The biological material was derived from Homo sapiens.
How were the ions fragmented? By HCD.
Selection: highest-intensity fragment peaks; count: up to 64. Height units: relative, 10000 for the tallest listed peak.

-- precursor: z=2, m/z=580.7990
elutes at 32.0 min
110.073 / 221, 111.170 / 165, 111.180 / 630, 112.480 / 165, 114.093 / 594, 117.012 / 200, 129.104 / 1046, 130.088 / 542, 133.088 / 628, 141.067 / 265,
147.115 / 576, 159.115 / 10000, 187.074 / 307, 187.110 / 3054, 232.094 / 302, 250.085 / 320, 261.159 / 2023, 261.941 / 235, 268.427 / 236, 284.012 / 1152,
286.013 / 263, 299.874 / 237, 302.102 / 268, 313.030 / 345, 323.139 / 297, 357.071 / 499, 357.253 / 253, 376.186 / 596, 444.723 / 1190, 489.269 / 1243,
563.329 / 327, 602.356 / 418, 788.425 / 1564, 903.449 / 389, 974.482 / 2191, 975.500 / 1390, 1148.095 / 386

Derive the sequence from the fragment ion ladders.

Neutral precursor mass: 1159.583 Da, from m/z 580.7990 at charge 2+.

y ladder from the C-terminus, baseline water + proton = 19.018:
y1 147.115: +128.097 = K
y2 261.159: +114.044 = N
y3 376.186: +115.027 = D
y4 489.269: +113.083 = L/I
y5 602.356: +113.087 = L/I
y? 788.425: +186.069 = tentatively W, or A + D, or E + G, order unknown
y? 903.449: +115.024 = D
y? 974.482: +71.033 = A
Remaining mass between the last y ion and MH+: 186.11 = tentatively S + V, order unknown

Result: <186.11>AD<186.069>LLDNK, incomplete where a mass is shown. L = Leu or Ile.

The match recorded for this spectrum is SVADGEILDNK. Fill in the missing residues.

SV weighs 186.100, for the gap of 186.11.
GE weighs 186.064, for the gap of 186.069.
Whole peptide: calculated 1159.572 Da, measured 1159.583.

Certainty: high
Assignments: 147.115 is y1; 261.159 is y2; 376.186 is y3; 489.269 is y4; 602.356 is y5; 788.425 is y7; 903.449 is y8; 974.482 is y9; 187.110 is b2; 129.104 is y1-H2O; 130.088 is y1-NH3; 159.115 is a2; 187.074 is internal AD; 302.102 is internal DGE